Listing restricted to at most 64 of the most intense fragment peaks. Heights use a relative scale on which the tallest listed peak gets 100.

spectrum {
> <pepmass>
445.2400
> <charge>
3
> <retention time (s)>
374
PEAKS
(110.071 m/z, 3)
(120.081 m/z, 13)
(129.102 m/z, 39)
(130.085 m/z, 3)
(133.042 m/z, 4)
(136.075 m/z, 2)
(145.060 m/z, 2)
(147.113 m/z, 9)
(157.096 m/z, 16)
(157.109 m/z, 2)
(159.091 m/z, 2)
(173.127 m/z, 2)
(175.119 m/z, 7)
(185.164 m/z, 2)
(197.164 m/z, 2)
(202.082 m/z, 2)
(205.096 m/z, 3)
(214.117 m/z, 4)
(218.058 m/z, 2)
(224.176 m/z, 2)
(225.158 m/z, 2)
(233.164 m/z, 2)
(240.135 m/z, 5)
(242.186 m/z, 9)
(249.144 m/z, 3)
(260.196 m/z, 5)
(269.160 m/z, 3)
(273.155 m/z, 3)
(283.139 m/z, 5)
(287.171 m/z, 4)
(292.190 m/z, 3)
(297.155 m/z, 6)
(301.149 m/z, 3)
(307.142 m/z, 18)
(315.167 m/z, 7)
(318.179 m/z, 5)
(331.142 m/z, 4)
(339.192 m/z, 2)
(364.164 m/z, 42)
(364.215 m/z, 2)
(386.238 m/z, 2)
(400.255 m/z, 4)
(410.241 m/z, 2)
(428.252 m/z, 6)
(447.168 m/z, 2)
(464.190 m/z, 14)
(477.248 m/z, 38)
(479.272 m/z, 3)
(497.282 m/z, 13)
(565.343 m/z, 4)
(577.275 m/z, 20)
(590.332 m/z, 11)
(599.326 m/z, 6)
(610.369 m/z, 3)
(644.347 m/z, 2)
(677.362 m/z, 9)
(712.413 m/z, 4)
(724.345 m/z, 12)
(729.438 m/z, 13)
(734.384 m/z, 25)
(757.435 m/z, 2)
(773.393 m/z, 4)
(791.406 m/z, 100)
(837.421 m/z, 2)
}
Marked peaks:
  175.119 y1
  464.190 y3
  577.275 y4
  724.345 y5
  837.421 y6
  497.282 b4
  249.144 b4++
  610.369 b5
  757.435 b6
  157.109 y1-H2O
  447.168 y3-NH3
  479.272 b4-H2O
  729.438 a6
  120.081 immonium F
  133.042 immonium C(cam)
Interpretation: RKPDLFLC[+57.0215]ER 99%
Chemical formula: C58H96N18O16S
Theoretical neutral mass: 1332.6972 Da
Error: +0.7 ppm
Share of listed intensity explained: 20%
Bond coverage: 5 of 9
Residues the ladder does not order: R1-D4, C8-E9

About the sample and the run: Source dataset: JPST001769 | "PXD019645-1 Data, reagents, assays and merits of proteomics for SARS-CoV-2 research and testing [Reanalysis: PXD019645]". Digestion was done with trypsin. The mass spectrometer used for acquisition was Orbitrap Fusion Lumos.